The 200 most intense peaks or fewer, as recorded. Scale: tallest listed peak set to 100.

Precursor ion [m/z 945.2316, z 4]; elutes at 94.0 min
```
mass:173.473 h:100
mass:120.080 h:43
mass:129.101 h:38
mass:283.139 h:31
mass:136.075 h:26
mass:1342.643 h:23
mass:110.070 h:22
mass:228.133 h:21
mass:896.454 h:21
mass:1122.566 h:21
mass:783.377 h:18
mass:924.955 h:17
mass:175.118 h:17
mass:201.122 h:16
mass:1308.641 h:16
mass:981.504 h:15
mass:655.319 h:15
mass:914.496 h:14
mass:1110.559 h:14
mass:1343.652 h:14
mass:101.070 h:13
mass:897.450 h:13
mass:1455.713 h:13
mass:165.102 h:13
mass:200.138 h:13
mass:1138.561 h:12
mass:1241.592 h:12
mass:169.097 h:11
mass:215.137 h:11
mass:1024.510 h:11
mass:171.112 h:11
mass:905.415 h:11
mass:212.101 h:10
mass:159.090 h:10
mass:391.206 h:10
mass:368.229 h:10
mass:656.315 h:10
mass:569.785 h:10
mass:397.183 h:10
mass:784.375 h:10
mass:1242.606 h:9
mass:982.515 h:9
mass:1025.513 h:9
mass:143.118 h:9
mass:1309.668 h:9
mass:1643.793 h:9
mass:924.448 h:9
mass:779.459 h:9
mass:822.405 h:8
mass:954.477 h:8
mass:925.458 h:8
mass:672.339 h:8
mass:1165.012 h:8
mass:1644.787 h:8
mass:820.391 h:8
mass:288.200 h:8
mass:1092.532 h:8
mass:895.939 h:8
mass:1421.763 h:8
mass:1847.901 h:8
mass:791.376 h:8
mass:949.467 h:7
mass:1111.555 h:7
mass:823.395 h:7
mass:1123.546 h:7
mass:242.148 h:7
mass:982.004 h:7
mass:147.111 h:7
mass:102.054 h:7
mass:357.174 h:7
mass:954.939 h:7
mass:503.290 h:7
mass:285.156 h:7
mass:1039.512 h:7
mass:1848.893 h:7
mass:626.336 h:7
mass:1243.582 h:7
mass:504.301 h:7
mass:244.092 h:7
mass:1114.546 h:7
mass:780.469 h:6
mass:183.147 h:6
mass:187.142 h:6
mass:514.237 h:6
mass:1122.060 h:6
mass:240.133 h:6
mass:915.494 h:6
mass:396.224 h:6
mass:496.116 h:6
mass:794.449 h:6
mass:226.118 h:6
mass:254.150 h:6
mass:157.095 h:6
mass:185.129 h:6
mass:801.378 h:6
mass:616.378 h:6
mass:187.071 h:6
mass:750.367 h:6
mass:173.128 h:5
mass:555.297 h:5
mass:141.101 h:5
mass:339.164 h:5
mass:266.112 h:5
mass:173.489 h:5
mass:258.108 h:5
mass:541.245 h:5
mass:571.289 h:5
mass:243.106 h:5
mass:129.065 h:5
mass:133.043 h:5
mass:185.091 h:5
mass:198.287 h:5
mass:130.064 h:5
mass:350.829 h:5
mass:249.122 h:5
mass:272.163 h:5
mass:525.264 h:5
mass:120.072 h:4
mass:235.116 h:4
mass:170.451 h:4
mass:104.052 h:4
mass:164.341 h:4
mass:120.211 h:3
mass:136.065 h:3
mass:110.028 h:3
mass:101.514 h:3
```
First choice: FQEHLQLQNLGINPANIGFSTLTMESDKFICIR
Match probability: 99%
Formula: C168H265N45O50S2
Precursor error: -1.2 ppm
Explained intensity: 44%
Species: Homo sapiens
Measured neutral mass: 3776.897 Da
Residues the ladder does not order: F1-L5, P14-I17, S20-T21, S26-D27, K28-F29
Peak labels:
101.070  imm Q
102.054  imm E
104.052  imm M
110.070  imm H
120.080  imm F
175.118  y1+
283.139  internal NPA
285.156  internal NLG
288.200  y2+
391.206  y3+
396.224  internal INPA
397.183  internal NPAN
504.301  y4+
569.785  b9++
626.336  b10++
655.319  b5+
779.459  y6+
780.469  y6+ isotope
783.377  b6+
784.375  b6+ isotope
822.405  y14++
895.939  y15++
896.454  b7+
897.450  b7+ isotope
924.448  y16++
924.955  y16++ isotope
925.458  y16++ 2nd isotope
981.504  y8+
982.515  y8+ isotope
1024.510  b8+
1025.513  b8+ isotope
1092.532  y9-H2O+
1110.559  y9+
1111.555  y9+ isotope
1122.060  y20++
1138.561  b9+
1241.592  y10+
1242.606  y10+ isotope
1308.641  b11+
1342.643  y11+
1343.652  y11+ isotope
1421.763  b12+
1455.713  y12+
1643.793  y14+
1644.787  y14+ isotope
1847.901  y16+
1848.893  y16+ isotope

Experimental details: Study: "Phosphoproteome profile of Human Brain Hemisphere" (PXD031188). Taxonomy: Homo sapiens. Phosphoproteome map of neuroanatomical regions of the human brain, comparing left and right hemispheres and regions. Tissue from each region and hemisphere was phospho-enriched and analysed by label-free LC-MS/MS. The sample: material: brain, cerebellar vermis; hemisphere: left; extract: TiO2 phosphopeptide enrichment. The protease here was trypsin. Instrument used: Orbitrap Fusion. Fragmentation used: HCD.